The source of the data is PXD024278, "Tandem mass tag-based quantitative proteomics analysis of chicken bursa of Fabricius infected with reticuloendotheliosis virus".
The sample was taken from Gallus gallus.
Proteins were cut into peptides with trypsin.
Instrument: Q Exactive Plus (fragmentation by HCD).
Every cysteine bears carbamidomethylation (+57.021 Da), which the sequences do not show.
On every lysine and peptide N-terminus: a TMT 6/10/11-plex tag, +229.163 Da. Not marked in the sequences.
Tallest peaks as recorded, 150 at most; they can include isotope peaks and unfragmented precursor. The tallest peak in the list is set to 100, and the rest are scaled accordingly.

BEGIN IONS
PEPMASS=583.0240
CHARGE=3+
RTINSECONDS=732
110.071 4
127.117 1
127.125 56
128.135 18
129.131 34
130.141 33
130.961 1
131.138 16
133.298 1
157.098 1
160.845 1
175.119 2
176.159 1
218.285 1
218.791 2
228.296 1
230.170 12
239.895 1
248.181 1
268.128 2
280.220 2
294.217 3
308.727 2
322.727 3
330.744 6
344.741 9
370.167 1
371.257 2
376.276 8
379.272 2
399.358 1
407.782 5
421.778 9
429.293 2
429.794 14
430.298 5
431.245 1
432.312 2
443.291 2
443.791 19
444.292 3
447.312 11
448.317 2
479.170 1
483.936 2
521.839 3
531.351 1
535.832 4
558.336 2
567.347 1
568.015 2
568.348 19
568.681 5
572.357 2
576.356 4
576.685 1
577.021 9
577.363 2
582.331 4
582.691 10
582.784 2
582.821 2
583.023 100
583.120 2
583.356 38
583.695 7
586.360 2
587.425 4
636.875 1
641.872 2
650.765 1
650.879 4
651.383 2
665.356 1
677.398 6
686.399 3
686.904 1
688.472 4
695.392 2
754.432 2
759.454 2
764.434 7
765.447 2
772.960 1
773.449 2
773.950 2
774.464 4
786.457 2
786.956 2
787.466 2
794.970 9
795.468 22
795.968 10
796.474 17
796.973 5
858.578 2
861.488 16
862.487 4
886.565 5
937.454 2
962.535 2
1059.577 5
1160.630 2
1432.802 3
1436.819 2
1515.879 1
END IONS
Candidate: KTPTPSTEAK
Confidence: 99%
Mods: only the fixed ones
Chemical formula: C69[13C]12H138N15[15N]3O23
Monoisotopic mass: 1746.0496 Da
Matched intensity: 66%
Cleavages seen: 9 of 9
Order taken from the database: none
What each peak is: 376.276 [y(1)+] | 447.312 [y(2)+] | 576.356 [y(3)+] | 677.398 [y(4)+] | 764.434 [y(5)+] | 861.488 [y(6)+] | 431.245 [y(6)++] | 962.535 [y(7)+] | 1059.577 [y(8)+] | 1160.630 [y(9)+] | 587.425 [b(1)+] | 294.217 [b(1)++] | 688.472 [b(2)+] | 344.741 [b(2)++] | 886.565 [b(4)+] | 443.791 [b(4)++] | 535.832 [b(6)++] | 586.360 [b(7)++] | 650.879 [b(8)++] | 686.399 [b(9)++] | 558.336 [y(3)-H2O+] | 641.872 [b(8)-H2O++] | 858.578 [a(4)+] | 577.021 [precursor-H2O+++] | 583.023 [precursor+++] | 230.170 [cleaved tag] | 127.125 [reporter ion] | 128.135 [reporter ion] | 129.131 [reporter ion] | 130.141 [reporter ion] | 131.138 [reporter ion] | 444.292 [b(4)++ M+1] | 448.317 [y(2)+ M+1] | 577.363 [y(3)+ M+1] | 583.356 [precursor+++ M+1] | 583.695 [precursor+++ M+2] | 651.383 [b(8)++ M+1] | 686.904 [b(9)++ M+1] | 862.487 [y(6)+ M+1]